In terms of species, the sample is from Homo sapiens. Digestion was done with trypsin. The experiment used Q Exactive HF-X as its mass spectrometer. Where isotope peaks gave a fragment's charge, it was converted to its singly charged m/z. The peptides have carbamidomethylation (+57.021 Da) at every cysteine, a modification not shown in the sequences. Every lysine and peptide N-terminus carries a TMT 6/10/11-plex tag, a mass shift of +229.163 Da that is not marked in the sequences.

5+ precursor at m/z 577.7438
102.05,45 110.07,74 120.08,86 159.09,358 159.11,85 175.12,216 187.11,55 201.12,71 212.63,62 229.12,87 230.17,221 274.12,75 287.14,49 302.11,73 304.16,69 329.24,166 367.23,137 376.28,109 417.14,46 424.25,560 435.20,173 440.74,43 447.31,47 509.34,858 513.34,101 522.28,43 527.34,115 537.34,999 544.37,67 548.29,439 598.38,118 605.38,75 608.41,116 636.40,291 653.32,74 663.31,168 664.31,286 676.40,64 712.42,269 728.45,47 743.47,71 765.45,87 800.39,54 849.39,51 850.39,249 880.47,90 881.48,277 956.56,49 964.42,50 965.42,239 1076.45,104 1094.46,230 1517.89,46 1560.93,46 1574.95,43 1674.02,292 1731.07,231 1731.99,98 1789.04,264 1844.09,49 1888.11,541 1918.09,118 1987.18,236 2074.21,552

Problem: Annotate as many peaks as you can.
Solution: y1 at 376.28; y2 at 447.31; y3 at 544.37; y9 at 1560.93; y10 at 1674.02; y11 at 1789.04; y12 at 1888.11; y13 at 1987.18; y14 at 2074.21; b1 at 329.24; b3 at 527.34; b4 at 598.38; b5 at 712.42; TAN internal at 287.14; E immonium at 102.05; intact tag at 230.17

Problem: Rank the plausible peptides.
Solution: VPTANVSVVDLTCRLEKPAK (prob. 99%)

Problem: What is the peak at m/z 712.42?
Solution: That's b5 at m/z 712.42, in other words the first 5 residues (VPTAN), charge 1+.